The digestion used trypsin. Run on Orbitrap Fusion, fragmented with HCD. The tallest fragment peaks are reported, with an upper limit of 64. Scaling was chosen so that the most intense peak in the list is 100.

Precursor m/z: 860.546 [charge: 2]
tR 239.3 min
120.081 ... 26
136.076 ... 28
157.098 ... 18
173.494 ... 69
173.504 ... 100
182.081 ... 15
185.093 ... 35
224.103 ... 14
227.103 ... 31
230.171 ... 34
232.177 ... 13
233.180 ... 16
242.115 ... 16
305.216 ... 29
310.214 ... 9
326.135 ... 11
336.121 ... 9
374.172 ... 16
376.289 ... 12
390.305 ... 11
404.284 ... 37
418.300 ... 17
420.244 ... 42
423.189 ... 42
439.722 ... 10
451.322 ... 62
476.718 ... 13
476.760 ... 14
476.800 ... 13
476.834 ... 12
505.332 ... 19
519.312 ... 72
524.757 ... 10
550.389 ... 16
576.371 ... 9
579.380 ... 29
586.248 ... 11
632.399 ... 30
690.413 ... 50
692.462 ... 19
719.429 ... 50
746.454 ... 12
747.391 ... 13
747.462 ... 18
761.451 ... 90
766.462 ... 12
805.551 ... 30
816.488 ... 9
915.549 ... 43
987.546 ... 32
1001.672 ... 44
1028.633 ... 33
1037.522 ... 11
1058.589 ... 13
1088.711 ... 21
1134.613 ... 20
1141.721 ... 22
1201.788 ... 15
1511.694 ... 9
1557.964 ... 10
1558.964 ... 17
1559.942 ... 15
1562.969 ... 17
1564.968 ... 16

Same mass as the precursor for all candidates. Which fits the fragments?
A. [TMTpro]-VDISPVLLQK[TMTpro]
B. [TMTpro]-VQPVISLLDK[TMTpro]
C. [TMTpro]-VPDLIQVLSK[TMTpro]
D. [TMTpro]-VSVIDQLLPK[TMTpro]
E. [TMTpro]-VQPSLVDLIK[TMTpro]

It is A, [TMTpro]-VDISPVLLQK[TMTpro]. Matched b and y ions per candidate: 15 for A, 2 for B, 2 for C, 2 for D and 2 for E.

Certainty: near certain
Fragment ions:
519.312 → b2
451.322 → y1
719.429 → b4
1001.672 → y6
915.549 → b6
404.284 → b1
1028.633 → b7
632.399 → b3
805.551 → y4
579.380 → y2
305.216 → intact tag
1141.721 → b8
1088.711 → y7
692.462 → y3
1201.788 → y8
376.289 → a1
816.488 → b5
310.214 → int(PVL)